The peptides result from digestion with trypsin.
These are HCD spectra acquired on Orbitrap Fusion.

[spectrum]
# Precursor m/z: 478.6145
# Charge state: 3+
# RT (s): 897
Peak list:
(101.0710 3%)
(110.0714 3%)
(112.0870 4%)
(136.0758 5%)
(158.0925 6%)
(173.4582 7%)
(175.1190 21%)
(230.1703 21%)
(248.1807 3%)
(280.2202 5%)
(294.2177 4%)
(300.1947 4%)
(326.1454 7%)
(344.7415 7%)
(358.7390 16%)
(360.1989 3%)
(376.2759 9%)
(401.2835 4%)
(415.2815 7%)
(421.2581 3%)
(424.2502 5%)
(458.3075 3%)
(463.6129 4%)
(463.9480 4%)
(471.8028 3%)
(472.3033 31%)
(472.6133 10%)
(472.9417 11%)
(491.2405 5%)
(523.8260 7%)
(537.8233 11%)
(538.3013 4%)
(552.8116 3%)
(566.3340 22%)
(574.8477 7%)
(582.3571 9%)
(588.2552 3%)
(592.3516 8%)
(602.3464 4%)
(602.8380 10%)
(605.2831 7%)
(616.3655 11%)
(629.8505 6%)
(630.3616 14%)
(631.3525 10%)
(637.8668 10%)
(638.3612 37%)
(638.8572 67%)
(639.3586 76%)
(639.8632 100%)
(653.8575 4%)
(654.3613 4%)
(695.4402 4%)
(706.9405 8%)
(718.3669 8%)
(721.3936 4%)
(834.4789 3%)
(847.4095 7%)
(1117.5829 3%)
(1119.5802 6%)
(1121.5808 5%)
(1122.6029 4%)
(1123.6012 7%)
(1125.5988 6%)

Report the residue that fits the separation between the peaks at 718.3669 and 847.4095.
The gap is 129.0426, which matches glutamate (E), residue mass 129.0426.

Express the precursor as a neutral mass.
In daltons, 1432.822, from (m/z − 1.00728) × 3.

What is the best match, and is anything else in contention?
1. [TMT6plex]-K[TMT6plex]ELNMGQR - near certain

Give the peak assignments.
  175.1190 y1 +R
  360.1989 y3 +GQ
  491.2405 y4 +M
  605.2831 y5 +N
  718.3669 y6 +L
  847.4095 y7 +E
  294.2177 b1^2 +[TMT6plex]-K[TMT6plex]
  358.7390 b2^2 +E
  415.2815 b3^2 +L
  472.3033 b4^2 +N
  537.8233 b5^2 +M
  566.3340 b6^2 +G
  630.3616 b7^2 +Q
  158.0925 y1-NH3
  588.2552 y5-NH3
  472.6133 precursor-H2O^3
  472.9417 precursor-NH3^3
  101.0710 imm(Q)
  112.0870 imm(R-NH3)
  230.1703 cleaved tag

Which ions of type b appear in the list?
b1, b2, b3, b4, b5, b6 and b7.

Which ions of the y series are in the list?
y1, y3, y4, y5, y6 and y7.

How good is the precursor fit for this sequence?
Theoretical m/z 478.6148; mass error -0.7 ppm.

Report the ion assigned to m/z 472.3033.
The signal at m/z 472.3033 is annotated b4^2: the first 4 residues (KELN), charge 2+.